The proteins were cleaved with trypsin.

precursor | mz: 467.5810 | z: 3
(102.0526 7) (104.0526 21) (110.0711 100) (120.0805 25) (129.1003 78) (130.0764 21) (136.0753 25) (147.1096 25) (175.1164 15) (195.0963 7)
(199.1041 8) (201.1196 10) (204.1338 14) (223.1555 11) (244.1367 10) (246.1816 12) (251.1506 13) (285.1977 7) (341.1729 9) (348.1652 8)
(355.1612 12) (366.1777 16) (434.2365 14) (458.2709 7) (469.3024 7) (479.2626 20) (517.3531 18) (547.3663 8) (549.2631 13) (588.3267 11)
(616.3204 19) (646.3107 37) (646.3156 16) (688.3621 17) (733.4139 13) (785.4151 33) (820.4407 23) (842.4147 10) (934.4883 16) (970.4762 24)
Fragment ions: 204.1338 is y2 +GK | 688.3621 is y6 | 785.4151 is y7 +P | 251.1506 is b2 +HL | 366.1777 is b3 +D | 479.2626 is b4 +L | 616.3204 is b5 +H | 842.4147 is b7 +PE | 970.4762 is b8 +Q | 348.1652 is b3-18 | 223.1555 is a2 | 588.3267 is a5 | 355.1612 is int. PEQ | 110.0711 is imm H
Possible peptides:
  HLDLHPEQVQGK | 99%
PTMs: none
Elemental formula: C61H97N19O19
Error: +0.3 ppm
Backbone bonds with an ion: 8 of 11
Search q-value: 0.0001
Precursor neutral mass: 1399.721 Da
Order not fixed by the main ion series: H1-L2, V9-Q10, G11-K12